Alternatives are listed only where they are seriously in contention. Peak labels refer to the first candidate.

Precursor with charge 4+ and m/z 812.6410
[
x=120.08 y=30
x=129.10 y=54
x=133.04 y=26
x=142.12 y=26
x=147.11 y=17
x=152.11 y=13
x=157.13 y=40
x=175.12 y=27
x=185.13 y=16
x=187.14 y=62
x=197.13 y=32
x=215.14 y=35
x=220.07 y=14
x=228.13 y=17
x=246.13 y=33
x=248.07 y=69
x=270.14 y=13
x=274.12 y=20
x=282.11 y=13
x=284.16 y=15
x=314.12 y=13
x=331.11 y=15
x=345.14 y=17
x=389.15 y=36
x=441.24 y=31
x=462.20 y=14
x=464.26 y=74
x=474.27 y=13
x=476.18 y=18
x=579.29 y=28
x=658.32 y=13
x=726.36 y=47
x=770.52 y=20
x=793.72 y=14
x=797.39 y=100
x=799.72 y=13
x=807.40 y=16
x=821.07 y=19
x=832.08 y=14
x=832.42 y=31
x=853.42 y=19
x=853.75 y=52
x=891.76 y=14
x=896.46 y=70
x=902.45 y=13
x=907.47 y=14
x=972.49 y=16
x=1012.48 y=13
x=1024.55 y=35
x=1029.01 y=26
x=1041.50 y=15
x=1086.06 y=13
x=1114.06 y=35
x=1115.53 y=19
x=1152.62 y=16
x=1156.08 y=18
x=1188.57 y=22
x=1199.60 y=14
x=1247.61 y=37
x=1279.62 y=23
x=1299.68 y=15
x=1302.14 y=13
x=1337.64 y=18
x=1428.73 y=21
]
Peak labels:
- 175.12: y1 +R
- 464.26: y4 +FAA
- 579.29: y5 +D
- 726.36: y6 +F
- 797.39: y7 +A
- 896.46: y8 +V
- 1024.55: y9 +K
- 1152.62: y10 +Q
- 1299.68: y11 +F
- 1428.73: y12 +E
- 907.47: y15++ +EQK
- 1029.01: y17++ +NE
- 1114.06: y19++ +GL
- 821.07: y21+++ +SM(+15.99)
- 1279.62: y22++ +P
- 853.42: y22+++
- 891.76: y23+++ +D
- 215.14: b2 +LT
- 462.20: b4 +SC(+57.02)
- 1247.61: y22-CH4SO++
- 197.13: b2-H2O
- 284.16: b3-H2O
- 187.14: a2
- 220.07: internal SC(+57.02)-CO
- 228.13: internal LN
- 246.13: internal C(+57.02)I-CO
- 248.07: internal SC(+57.02)
- 274.12: internal C(+57.02)I
- 389.15: internal C(+57.02)ID
- 476.18: internal SC(+57.02)ID
- 120.08: imm F
- 133.04: imm C(cam)
- 853.75: y22+++ isotope
Proposed peptide: LTSC(+57.02)IDPSM(+15.99)GLNEEQKEFQKVAFDFAAR - firm
Modified residues: carbamidomethylation on C4 and oxidation on M9 | Formula: C141H219N37O47S2 | Bonds covered: 18 of 27 | Protein match: Isobutyryl-CoA dehydrogenase, mitochondrial (ACAD8, Q9UKU7) | Order taken from the database: L1-T2, S3-C4, S8-M9, G10-L11, N12-E13, E14-K16, F25-A27

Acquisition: Sample from Homo sapiens. The sample: clinical group: histologically normal; time: fetal; material: ovary; extract: basic reversed-phase peptide fractionation; method: basic reversed-phase fractionation, LTQ Orbitrap Elite; fraction: 15. Precursors were fragmented using HCD.